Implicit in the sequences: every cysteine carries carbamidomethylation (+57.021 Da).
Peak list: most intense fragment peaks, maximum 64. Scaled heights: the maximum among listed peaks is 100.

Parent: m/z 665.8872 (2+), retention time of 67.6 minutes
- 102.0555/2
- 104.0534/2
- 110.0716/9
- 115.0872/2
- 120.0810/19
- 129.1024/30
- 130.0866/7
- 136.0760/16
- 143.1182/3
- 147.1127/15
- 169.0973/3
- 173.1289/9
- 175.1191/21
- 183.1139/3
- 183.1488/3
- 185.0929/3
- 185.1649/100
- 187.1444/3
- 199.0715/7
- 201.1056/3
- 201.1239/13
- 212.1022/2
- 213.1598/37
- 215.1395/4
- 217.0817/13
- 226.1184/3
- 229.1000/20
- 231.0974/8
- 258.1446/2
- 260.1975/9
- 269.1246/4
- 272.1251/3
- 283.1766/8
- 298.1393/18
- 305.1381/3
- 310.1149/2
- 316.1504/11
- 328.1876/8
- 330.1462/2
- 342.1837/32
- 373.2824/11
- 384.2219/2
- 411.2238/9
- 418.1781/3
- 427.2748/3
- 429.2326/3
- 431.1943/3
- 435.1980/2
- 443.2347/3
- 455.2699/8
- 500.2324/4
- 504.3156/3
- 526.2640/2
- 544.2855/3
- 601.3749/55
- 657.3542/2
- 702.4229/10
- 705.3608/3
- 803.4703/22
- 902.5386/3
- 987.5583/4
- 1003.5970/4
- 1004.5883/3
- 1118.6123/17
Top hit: LVDTVTTPMLLK, secure
Bonds covered: 9 of 11
Neutral mass: 1329.760 Da
Fragment matches: imm M (104.0534), y1-H2O (129.1024), y1-NH3 (130.0866), y1 (147.1127), int(TV-CO) (173.1289), int(TV-H2O) (183.1139), a2 (185.1649), int(DT-H2O) (199.0715), int(PM-CO) (201.1056), int(TV) (201.1239), b2 (213.1598), int(DT) (217.0817), int(PM) (229.1000), y2 (260.1975), int(VDT-H2O) (298.1393), int(VDT) (316.1504), b3 (328.1876), int(TPM) (330.1462), int(PML) (342.1837), y3 (373.2824), b4-H2O (411.2238), b4 (429.2326), int(TTPM) (431.1943), int(TPML) (443.2347), int(PMLL) (455.2699), y5 (601.3749), y6 (702.4229), y7 (803.4703), y8 (902.5386), y10 (1118.6123)

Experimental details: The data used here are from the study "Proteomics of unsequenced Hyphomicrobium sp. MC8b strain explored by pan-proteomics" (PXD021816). Material from Hyphomicrobium sp. MC8b was analysed. Sample conditions: strain: MC8b; material: cells; medium: mineral minimal medium; time: exponential phase; genome: PRJEB40967. The enzyme used for digestion was trypsin. MS used: Q Exactive HF.